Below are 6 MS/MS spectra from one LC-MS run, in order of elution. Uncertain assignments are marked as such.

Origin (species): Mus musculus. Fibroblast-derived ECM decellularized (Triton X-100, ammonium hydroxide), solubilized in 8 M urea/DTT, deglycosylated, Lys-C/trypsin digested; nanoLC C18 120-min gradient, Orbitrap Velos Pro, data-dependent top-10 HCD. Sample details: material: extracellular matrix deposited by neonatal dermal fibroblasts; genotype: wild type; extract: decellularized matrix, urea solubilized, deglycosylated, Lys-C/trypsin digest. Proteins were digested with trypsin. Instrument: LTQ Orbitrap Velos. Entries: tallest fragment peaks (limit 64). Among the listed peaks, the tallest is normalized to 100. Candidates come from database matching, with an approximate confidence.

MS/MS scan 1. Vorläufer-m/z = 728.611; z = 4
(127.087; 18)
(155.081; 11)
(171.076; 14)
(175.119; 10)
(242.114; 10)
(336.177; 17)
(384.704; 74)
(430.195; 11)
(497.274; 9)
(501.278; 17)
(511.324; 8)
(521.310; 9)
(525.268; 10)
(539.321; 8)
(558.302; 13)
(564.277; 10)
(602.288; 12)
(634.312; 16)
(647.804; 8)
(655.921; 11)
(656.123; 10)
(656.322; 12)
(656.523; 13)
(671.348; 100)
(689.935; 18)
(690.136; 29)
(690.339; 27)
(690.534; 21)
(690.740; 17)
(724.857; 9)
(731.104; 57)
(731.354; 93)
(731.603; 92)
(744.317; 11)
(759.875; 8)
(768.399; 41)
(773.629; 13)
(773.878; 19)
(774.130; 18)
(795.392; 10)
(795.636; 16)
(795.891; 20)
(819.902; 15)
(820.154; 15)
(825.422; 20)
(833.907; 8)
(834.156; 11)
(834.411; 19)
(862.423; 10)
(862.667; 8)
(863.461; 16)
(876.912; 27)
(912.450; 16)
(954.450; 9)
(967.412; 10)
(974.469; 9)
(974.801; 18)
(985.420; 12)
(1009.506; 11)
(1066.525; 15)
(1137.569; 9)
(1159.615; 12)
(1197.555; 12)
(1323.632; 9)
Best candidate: GLTGPIGPP[Oxidation]GP[Oxidation]AGAP[Oxidation]GDKGEAGPSGPP[Oxidation]GPTGAR
Conf.: unlikely
Other contenders: GLTGPIGP[Oxidation]P[Oxidation]GPAGAP[Oxidation]GDKGEAGPSGPP[Oxidation]GPTGAR (unlikely)
Peak annotations, assuming the first: 671.348 (y7); 384.704 (y8 2+); 768.399 (y8); 825.422 (y9); 336.177 (y7 2+); 501.278 (y5); 912.450 (y10); 863.461 (b10); 1066.525 (y12); 558.302 (y6); 1197.555 (b28-NH3 2+); 430.195 (internal DKGE); 1009.506 (y11); 175.119 (y1); 242.114 (internal GP[Oxidation]A); 1323.632 (y15); 521.310 (b6-H2O); 1137.569 (y13); 539.321 (b6); 511.324 (a6)

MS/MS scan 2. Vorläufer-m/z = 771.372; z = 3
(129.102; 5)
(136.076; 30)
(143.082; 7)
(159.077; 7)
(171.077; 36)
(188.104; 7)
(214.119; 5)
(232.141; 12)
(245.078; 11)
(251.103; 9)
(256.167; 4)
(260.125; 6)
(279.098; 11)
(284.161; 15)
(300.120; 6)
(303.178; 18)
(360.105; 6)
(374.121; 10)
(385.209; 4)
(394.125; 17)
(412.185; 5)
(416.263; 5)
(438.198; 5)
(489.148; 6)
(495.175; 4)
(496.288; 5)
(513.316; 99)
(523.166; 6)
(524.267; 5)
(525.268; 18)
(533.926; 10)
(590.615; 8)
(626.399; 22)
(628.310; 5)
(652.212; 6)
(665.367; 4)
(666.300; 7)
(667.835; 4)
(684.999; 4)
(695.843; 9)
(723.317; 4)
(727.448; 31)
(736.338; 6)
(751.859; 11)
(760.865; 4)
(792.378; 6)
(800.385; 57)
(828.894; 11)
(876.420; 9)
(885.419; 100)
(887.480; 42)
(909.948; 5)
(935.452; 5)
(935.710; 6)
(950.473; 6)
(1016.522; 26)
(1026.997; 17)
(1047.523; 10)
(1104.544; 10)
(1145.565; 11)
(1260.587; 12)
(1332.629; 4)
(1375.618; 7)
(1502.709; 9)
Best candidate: TGTP[Oxidation]GLP[Oxidation]GPP[Oxidation]GPMGPP[Oxidation]GDRGFTGK
Conf.: unlikely
Peak annotations: 885.419 (y18 2+); 800.385 (y16 2+); 525.268 (b6-H2O); 1026.997 (y21 2+); 284.161 (internal P[Oxidation]GL); 751.859 (y15 2+); 828.894 (y17 2+); 1047.523 (y10); 1104.544 (y11); 1502.709 (y15); 876.420 (y18-H2O 2+); 159.077 (b2); 950.473 (y9); 260.125 (b3); 412.185 (b5-H2O); 129.102 (y1-H2O); 438.198 (internal P[Oxidation]GPP[Oxidation]G); 524.267 (y10 2+); 1332.629 (y13); 684.999 (y21 3+); 385.209 (internal TP[Oxidation]GL)

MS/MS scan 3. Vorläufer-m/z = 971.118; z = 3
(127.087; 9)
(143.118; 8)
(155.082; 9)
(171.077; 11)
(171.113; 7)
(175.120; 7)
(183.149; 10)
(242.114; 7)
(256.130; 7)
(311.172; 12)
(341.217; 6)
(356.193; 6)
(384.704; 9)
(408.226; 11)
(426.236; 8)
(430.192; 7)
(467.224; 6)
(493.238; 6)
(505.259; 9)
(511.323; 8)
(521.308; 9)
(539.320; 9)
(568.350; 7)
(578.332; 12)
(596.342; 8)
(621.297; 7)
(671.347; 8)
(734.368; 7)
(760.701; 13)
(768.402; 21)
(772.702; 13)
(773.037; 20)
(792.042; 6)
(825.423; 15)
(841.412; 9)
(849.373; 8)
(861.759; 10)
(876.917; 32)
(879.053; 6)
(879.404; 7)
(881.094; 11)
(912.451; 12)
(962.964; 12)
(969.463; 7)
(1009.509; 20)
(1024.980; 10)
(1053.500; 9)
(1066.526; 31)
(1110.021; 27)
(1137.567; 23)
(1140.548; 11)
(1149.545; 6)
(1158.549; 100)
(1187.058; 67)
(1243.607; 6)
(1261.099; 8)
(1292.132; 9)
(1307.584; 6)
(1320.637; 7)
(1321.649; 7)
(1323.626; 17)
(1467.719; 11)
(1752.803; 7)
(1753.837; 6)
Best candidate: no reliable match

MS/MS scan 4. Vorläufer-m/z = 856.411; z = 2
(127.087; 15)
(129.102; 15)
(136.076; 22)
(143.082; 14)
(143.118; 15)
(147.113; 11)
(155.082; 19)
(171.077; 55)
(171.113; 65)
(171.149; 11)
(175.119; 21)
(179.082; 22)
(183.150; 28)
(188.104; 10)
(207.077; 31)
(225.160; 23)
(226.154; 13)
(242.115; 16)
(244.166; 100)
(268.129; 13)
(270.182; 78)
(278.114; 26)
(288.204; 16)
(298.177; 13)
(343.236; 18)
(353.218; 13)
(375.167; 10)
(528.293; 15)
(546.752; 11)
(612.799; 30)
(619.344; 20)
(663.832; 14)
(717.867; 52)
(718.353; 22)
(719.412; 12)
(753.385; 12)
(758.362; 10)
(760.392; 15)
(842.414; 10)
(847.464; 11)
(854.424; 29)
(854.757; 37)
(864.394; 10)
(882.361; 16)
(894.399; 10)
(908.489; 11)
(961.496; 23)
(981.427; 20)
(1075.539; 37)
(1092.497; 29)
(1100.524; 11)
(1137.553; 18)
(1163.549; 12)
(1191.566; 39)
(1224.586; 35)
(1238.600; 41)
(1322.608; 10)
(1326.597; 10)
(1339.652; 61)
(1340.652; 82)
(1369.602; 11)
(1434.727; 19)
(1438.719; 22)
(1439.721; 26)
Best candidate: [Carbamyl]-YAPISGGDHAEIDVPK
Conf.: probable
Calculated monoisotopic mass: 1710.8213 Da
Peak annotations: 244.166 (y2); 717.867 (y14 2+); 1224.586 (y12); 207.077 (b1); 612.799 (y12 2+); 278.114 (b2); 136.076 (imm(Y)); 179.082 (a1); 1434.727 (y14); 343.236 (y3); 1137.553 (y11); 129.102 (y1-H2O); 298.177 (internal PIS); 226.154 (y2-H2O); 753.385 (y15 2+); 147.113 (y1); 1369.602 (b13); 908.489 (y8); 375.167 (b3)

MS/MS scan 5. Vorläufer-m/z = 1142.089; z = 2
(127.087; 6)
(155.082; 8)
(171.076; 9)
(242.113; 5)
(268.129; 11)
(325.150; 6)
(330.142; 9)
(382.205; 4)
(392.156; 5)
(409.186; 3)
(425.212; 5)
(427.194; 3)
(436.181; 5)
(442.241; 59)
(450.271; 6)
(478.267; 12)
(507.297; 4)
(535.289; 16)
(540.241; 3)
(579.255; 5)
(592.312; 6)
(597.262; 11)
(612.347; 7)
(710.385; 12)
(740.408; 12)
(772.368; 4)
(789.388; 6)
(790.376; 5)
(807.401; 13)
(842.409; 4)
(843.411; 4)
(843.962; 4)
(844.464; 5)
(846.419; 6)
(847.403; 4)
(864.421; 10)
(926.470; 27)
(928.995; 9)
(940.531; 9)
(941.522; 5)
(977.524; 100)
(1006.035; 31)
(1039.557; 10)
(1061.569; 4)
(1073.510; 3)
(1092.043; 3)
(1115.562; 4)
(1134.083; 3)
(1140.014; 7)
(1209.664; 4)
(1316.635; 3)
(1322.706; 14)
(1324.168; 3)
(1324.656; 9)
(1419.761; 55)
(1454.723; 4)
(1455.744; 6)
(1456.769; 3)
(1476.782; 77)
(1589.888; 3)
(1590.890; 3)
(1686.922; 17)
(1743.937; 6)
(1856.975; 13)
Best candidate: GSQGPP[Oxidation]GPIGPP[Oxidation]GLIGEQGIP[Oxidation]GPR
Conf.: likely
Peak annotations: 977.524 (y20 2+); 1476.782 (y15); 442.241 (y4); 1419.761 (y14); 1006.035 (y21 2+); 926.470 (y9); 1686.922 (y17); 535.289 (internal PP[Oxidation]GPIG); 1322.706 (y13); 807.401 (b9); 1856.975 (y19); 478.267 (internal PP[Oxidation]GPI); 740.408 (y7); 710.385 (y14 2+); 597.262 (b7); 268.129 (internal GPP[Oxidation]); 1039.557 (y10); 864.421 (b10); 171.076 (internal P[Oxidation]G); 330.142 (b4); 928.995 (y19 2+); 155.082 (internal GP); 612.347 (y6); 127.087 (internal GP-CO); 325.150 (internal GPP[Oxidation]G); 1743.937 (y18); 846.419 (b10-H2O); 789.388 (b9-H2O); 425.212 (y4-NH3); 790.376 (b9-NH3); 844.464 (y17 2+ 13C); 579.255 (b7-H2O); 847.403 (b10-NH3); 1209.664 (y12); 843.962 (y17 2+); 409.186 (b5-H2O); 427.194 (b5); 540.241 (b6)

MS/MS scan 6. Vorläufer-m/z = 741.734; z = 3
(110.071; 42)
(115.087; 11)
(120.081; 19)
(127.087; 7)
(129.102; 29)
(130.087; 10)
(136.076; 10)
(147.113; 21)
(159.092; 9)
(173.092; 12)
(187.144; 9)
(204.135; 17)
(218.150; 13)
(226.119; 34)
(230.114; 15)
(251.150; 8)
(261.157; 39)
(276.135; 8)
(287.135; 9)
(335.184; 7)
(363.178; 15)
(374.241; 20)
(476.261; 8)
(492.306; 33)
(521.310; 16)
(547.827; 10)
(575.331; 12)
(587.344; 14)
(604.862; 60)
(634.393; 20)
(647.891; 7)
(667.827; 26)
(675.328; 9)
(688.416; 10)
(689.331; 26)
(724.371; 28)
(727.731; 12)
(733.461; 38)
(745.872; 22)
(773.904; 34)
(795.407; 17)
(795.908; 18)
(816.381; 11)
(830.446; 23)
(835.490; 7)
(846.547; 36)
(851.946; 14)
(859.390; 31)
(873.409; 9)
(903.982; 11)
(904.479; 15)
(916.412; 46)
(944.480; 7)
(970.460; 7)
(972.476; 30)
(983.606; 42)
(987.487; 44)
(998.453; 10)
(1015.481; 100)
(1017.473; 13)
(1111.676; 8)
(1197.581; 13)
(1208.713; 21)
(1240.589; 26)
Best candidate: [Carbamyl]-SAGSRIEDGVPQHLVLFLGGK
Conf.: possible
Peak annotations: 1015.481 (b10); 604.862 (y11 2+); 916.412 (b9); 987.487 (a10); 110.071 (imm(H)); 983.606 (y9); 261.157 (y3); 733.461 (y7); 846.547 (y8); 226.119 (internal PQ); 492.306 (y9 2+); 859.390 (b8); 129.102 (y1-H2O); 1240.589 (b12); 689.331 (b13 2+); 745.872 (b14 2+); 1208.713 (y11); 147.113 (y1); 374.241 (y4); 634.393 (y6); 120.081 (imm(F)); 795.908 (b15 2+ 13C); 204.135 (y2); 795.407 (b15 2+); 521.310 (y5); 363.178 (internal PQH); 851.946 (b16 2+); 575.331 (internal PQHLV); 547.827 (y10-NH3 2+); 130.087 (y1-NH3); 688.416 (internal PQHLVL); 998.453 (b10-NH3); 251.150 (internal HL); 476.261 (internal PQHL)